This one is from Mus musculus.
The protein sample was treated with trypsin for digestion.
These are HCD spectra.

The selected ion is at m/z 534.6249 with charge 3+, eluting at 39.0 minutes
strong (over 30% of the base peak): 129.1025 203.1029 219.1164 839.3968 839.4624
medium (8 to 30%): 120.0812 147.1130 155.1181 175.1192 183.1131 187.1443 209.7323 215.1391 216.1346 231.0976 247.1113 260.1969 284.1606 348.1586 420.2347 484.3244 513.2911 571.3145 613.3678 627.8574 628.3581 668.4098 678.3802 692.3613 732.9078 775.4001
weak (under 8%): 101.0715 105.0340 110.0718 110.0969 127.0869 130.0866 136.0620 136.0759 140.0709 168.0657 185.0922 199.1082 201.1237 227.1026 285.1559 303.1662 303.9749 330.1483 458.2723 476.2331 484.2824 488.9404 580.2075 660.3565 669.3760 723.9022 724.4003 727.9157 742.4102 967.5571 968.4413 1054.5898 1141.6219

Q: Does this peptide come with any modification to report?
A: Yes, this peptide carries oxidation on M1.

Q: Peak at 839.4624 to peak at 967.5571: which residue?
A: Gap 128.0947: lysine (K), residue mass 128.0950.

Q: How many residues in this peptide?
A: The peptide has 14 residues.

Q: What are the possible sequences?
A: M(+15.99)VTLSSKPEEPLVR (99%)

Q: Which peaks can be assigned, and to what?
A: y_1 (175.1192), y_4 (484.3244), y_5 (613.3678), y_6 (742.4102), y_7 (839.4624), y_7^2 (420.2347), y_8 (967.5571), y_8^2 (484.2824), y_9 (1054.5898), y_10 (1141.6219), y_10^2 (571.3145), y_11^2 (627.8574), y_12^2 (678.3802), y_13^2 (727.9157), b_2 (247.1113), b_3 (348.1586), y_6-H2O (724.4003), y_12-H2O^2 (669.3760), b_2-CH4SO (183.1131), b_3-CH4SO (284.1606), b_3-H2O (330.1483), a_2 (219.1164), precursor-CH4SO^3 (513.2911), internal TL-CO (187.1443), internal PE-CO (199.1082), internal VT (201.1237), internal TL (215.1391), internal SK (216.1346), internal PE (227.1026), internal SSK-H2O (285.1559), internal SSK (303.1662), y_11^2 iso1 (628.3581)

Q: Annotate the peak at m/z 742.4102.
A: m/z 742.4102 is due to y_6, that is, the last 6 residues (EEPLVR), charge 1+.

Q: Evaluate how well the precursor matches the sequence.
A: Error +2.1 ppm vs. calculated m/z 534.6238.

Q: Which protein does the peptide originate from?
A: Zinc finger CCCH domain-containing protein 11A (Zc3h11a, Q6NZF1), residues 263 to 276.